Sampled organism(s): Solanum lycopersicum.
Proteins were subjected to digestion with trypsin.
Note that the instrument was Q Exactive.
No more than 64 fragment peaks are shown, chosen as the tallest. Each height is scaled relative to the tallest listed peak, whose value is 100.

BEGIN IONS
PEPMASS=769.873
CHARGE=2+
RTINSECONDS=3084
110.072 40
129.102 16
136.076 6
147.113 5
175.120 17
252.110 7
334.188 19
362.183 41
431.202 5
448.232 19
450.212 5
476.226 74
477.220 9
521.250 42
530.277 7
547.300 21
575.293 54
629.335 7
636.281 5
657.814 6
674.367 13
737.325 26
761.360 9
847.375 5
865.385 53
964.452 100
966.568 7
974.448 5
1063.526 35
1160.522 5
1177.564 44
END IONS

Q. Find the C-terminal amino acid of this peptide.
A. Arginine (R).

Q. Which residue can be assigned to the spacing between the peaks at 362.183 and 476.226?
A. The peaks are 114.043 apart, matching asparagine (N) with residue mass 114.043.

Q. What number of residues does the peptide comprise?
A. Peptide length = 14 residues.

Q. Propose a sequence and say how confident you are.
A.
1. [-17.0265]-QLHNVVQTDAGSMR, 99%

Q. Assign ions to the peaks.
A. 964.452 (y9) | 476.226 (b4) | 575.293 (b5) | 865.385 (y8) | 1177.564 (y11) | 521.250 (y5) | 362.183 (b3) | 110.072 (immonium H) | 1063.526 (y10) | 737.325 (y7) | 547.300 (a5) | 334.188 (a3) | 448.232 (a4) | 175.120 (y1) | 674.367 (b6) | 761.360 (parent-NH3^2+) | 252.110 (int HN) | 657.814 (y12^2+) | 847.375 (y8-H2O) | 636.281 (y6) | 450.212 (y4)

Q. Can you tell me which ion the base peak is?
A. Peak at m/z 964.452, assigned y9: the last 9 residues (VQTDAGSMR), charge 1+.

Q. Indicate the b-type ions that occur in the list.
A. b3, b4, b5 and b6.

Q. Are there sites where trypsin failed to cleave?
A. Zero missed sites.